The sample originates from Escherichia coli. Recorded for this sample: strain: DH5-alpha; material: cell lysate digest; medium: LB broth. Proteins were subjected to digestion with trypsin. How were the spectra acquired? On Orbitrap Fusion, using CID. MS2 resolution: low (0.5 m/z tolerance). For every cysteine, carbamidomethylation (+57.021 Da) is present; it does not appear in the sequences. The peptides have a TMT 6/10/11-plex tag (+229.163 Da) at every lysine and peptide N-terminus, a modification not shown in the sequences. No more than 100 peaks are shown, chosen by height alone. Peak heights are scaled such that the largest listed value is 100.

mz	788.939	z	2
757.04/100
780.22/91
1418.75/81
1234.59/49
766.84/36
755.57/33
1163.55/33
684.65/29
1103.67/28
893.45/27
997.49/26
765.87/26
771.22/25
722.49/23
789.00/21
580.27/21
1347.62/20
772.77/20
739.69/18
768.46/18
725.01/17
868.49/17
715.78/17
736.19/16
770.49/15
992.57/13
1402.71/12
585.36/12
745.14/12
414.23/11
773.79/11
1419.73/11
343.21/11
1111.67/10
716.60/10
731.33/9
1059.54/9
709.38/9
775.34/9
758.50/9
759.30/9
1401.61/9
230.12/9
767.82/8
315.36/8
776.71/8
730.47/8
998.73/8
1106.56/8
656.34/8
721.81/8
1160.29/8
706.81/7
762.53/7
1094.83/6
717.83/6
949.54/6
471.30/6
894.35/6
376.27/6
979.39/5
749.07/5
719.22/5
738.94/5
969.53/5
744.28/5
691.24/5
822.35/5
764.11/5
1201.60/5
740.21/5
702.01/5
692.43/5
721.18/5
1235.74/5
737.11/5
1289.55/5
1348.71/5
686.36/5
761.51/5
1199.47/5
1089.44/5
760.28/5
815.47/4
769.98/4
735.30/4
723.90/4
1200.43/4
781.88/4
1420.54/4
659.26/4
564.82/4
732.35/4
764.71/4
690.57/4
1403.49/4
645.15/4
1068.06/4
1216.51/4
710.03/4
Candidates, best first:
- LAGNVALENSGFR - 99%
PTMs: only the fixed ones | Molecular formula: C66[13C]4H114N19[15N]O21 | Share of listed intensity explained: 34% | Bond coverage: 10 of 12 | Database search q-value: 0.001 | Species: Escherichia coli | Termini: one end was not made by the enzyme | Order not fixed by the main ion series: S10-F12
Peaks accounted for: a1 at 315.36, b1 at 343.21, b2 at 414.23, b3 at 471.30, y5 at 580.27, b4 at 585.36, a5 at 656.34, y6-H2O at 691.24, y6 at 709.38, b6 at 755.57, precursor-H2O++ at 780.22, y7 at 822.35, b7 at 868.49, y8 at 893.45, y8 13C at 894.35, a8 at 969.53, y9 at 992.57, b8 at 997.49, y10-NH3 at 1089.44, y10 at 1106.56, b9 at 1111.67, y11 at 1163.55, y12-H2O at 1216.51, y12 at 1234.59, y12 13C at 1235.74, b12 at 1402.71